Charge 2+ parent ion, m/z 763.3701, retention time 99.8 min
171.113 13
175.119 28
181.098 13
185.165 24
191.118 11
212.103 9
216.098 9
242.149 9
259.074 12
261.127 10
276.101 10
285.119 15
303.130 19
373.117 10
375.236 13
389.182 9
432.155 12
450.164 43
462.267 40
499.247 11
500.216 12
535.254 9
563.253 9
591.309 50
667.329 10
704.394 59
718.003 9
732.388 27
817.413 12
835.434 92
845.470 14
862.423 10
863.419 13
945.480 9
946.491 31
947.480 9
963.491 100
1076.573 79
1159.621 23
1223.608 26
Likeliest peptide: SSQM[+15.9949]LQMLESSLR (confidence 99%)
Modified residues: oxidation on M4; Elemental formula: C61H108N18O23S2; Theoretical neutral mass: 1524.7276 Da; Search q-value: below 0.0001; From protein: Glycine N-acyltransferase-like protein (Glyatl1, B1H250); Location: 6-18; Observed mass: 1524.726 Da
Labelled peaks:
  175.119 y1
  216.098 int. SQ
  242.149 int. LQ
  261.127 int. M[+15.9949]L
  276.101 int. QM[+15.9949]
  285.119 b3-H2O
  303.130 b3
  375.236 y3
  389.182 int. QM[+15.9949]L
  432.155 b4-H2O
  450.164 b4
  462.267 y4
  499.247 b5-CH4SO
  535.254 a5
  563.253 b5
  591.309 y5
  667.329 y11-H2O++
  704.394 y6
  835.434 y7
  945.480 y8-H2O
  963.491 y8
  1076.573 y9
  1223.608 y10

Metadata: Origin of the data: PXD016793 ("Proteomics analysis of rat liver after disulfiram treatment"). Sample: Rattus norvegicus. Experimental condition: strain: Sprague-Dawley; material: liver; treatment: disulfiram; dose: 100 mg/kg body weight; medium: standard diet; time: 12 weeks. Cleavage enzyme: trypsin. Run on Q Exactive, fragmented with HCD.